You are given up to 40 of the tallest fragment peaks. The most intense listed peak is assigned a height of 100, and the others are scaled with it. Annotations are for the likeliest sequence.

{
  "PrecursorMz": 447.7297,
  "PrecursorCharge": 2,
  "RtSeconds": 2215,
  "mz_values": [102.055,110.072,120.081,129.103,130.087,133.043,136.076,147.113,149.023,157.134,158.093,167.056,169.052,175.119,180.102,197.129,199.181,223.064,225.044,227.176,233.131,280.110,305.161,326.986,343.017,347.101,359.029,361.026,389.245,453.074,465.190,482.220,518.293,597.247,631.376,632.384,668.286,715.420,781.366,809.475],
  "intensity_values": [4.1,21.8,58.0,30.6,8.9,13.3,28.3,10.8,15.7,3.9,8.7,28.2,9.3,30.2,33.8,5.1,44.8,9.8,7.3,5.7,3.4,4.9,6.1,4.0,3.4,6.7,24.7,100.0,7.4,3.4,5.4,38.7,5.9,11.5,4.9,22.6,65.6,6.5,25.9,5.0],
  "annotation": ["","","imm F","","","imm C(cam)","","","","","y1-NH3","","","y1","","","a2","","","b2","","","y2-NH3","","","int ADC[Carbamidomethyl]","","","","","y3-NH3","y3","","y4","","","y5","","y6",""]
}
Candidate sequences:
1) ILADC[Carbamidomethyl]FR, probability 0.99
Mods: carbamidomethylation on C5; Calculated mass: 893.4429 Da; Explained intensity: 44%; Bond coverage: 5 of 6; Measured neutral mass: 893.445 Da

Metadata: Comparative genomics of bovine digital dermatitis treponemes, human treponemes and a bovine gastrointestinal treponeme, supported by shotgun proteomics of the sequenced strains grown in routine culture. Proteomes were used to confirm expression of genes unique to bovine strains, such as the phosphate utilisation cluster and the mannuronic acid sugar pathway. Sample details: organism: Treponema pedis; material: cell pellet. The protease used was trypsin. The data come from Q Exactive.